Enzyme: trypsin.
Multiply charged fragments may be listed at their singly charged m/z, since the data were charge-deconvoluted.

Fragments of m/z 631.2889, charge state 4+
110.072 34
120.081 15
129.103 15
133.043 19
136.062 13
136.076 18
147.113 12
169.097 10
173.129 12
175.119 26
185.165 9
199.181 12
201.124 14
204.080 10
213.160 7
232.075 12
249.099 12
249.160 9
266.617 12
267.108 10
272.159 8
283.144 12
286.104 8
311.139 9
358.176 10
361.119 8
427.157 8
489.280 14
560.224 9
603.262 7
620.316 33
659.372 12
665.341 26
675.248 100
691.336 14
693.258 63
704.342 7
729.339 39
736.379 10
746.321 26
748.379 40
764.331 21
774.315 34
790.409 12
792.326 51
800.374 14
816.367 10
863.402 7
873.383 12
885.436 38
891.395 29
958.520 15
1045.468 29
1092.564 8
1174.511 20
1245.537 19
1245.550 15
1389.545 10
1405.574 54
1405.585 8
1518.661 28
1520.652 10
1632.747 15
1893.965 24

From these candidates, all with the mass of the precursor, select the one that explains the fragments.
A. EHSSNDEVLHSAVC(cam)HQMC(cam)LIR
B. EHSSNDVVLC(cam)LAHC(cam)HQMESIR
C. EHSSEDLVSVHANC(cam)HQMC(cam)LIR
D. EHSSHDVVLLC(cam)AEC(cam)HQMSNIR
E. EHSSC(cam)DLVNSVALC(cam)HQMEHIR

D. Series b and y, matched ions: 3 for A, 4 for B, 3 for C, 15 for D and 3 for E.

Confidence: almost certain, 99%
Fragment ions: {"y1": 175.119, "y4": 489.280, "y5": 620.316, "y6": 748.379, "y7": 885.436, "y8": 1045.468, "y9": 1174.511, "y10": 1245.550, "y11": 1405.574, "y12": 1518.661, "y13++": 816.367, "b2": 267.108, "b6": 693.258, "b7": 792.326, "b8": 891.395, "b2-H2O": 249.099, "b5-H2O": 560.224, "b6-H2O": 675.248, "b7-H2O": 774.315, "b8-H2O": 873.383, "a7": 764.331, "a8": 863.402, "internal VL-CO": 185.165, "internal C(cam)A-CO": 204.080, "internal VL": 213.160, "internal C(cam)A": 232.075, "internal C(cam)AE": 361.119, "internal SSHD": 427.157, "imm H": 110.072, "imm C(cam)": 133.043}